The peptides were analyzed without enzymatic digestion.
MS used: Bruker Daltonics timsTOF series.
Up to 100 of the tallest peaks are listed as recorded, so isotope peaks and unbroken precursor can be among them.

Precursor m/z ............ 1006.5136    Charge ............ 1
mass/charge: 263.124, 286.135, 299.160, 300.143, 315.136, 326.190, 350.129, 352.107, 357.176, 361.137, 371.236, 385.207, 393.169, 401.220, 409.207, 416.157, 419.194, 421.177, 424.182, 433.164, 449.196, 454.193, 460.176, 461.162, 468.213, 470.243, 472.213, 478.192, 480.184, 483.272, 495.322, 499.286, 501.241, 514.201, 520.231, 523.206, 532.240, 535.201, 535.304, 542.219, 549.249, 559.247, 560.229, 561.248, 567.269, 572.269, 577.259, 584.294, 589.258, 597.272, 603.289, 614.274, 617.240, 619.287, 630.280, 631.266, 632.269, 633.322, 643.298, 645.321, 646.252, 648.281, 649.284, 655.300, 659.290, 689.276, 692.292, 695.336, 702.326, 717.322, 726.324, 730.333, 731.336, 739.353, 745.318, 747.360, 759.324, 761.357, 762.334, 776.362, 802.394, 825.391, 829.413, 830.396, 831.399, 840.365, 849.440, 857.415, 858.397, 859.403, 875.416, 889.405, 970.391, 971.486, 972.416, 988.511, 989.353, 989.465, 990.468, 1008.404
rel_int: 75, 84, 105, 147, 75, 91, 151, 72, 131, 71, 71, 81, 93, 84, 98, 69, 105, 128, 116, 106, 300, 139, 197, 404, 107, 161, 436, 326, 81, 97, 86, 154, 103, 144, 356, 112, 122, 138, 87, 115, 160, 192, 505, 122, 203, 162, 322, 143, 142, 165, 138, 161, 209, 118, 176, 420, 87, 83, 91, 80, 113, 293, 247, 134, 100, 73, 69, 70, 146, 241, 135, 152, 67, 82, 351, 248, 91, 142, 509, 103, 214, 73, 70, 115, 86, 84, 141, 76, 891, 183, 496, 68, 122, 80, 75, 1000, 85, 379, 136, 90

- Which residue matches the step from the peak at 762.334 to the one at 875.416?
  The spacing of 113.082 matches leucine or isoleucine (L/I), whose residue mass is 113.084.

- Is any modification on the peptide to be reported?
  No.

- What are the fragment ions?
  286.135,GEV internal
350.129,YGE internal
357.176,GEVA internal
449.196,YGEV internal
460.176,b4-18
461.162,b4-17
478.192,b4
559.247,b5-18
560.229,b5-17
577.259,b5
630.280,b6-18
631.266,b6-17
632.269,b6-17 M+1
648.281,b6
649.284,b6 M+1
745.318,b7-17
762.334,b7
857.415,b8-18
858.397,b8-17
859.403,b8-17 M+1
875.416,b8
988.511,precursor-18
989.465,precursor-17
990.468,precursor-17 M+1

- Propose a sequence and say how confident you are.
  #1 QYGEVANLL - 99%